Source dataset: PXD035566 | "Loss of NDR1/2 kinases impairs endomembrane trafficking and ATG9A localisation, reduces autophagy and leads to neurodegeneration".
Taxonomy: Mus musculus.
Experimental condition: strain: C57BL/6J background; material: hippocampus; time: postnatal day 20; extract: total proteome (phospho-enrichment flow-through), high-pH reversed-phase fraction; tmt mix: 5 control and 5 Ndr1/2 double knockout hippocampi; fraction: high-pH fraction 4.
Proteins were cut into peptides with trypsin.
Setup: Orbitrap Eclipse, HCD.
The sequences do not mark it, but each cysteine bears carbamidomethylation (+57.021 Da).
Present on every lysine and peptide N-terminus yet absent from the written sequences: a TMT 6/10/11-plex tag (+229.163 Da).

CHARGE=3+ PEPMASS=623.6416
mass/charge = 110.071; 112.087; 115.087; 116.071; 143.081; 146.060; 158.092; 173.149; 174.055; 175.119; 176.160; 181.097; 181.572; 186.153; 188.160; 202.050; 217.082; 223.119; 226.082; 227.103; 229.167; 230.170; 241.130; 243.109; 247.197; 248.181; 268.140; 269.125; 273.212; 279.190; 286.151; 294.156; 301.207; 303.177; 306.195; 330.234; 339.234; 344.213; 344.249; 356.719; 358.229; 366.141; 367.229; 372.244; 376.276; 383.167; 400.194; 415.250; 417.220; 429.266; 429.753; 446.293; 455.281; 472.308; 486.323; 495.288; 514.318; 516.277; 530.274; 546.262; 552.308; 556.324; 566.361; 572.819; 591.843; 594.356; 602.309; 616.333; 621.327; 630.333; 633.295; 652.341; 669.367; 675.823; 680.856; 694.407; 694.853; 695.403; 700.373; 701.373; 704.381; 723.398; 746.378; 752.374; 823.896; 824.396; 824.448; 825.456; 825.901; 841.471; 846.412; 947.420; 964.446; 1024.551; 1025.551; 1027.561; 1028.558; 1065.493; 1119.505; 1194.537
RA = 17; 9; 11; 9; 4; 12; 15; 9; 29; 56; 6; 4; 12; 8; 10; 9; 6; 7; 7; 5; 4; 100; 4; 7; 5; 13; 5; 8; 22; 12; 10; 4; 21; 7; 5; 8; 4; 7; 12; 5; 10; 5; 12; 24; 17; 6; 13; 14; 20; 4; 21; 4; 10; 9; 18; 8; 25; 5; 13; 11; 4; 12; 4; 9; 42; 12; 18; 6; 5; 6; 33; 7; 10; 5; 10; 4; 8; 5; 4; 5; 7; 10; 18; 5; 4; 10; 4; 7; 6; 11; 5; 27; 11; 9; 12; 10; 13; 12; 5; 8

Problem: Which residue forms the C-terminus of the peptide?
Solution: Arginine (R).

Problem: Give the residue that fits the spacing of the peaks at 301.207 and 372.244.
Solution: The spacing of 71.037 matches alanine (A), whose residue mass is 71.037.

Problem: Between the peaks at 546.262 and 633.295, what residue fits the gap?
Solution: The observed gap, 87.033, agrees with the residue mass of serine (S), 87.032.

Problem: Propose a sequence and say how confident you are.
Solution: AAM[Oxidation]RETW[Dioxidation]LSENQR
Certainty: 90%
Other possibilities: none close

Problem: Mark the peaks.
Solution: 175.119 is y(1); 303.177 is y(2); 417.220 is y(3); 546.262 is y(4); 633.295 is y(5); 746.378 is y(6); 964.446 is y(7); 1065.493 is y(8); 1194.537 is y(9); 675.823 is y(10)++; 301.207 is b(1); 372.244 is b(2); 158.092 is y(1)-NH3; 286.151 is y(2)-NH3; 400.194 is y(3)-NH3; 947.420 is y(7)-NH3; 455.281 is b(3)-CH4SO; 841.471 is b(6)-CH4SO; 273.212 is a(1); 344.249 is a(2); 602.309 is parent-CH4SO+++; 112.087 is R-NH3 immonium; 230.170 is whole tag

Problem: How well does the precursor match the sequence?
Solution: m/z calculated: 623.6423. Resulting error: -1.1 ppm.

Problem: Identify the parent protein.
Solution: Spectrin beta chain, non-erythrocytic 1 (Sptbn1, Q62261), residues 431 to 443 (not unique: other genes encoding it, 1).

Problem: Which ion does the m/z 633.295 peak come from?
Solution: m/z 633.295 is y(5): the last 5 residues (SENQR), charge 1+.

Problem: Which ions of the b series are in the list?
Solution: b1 and b2.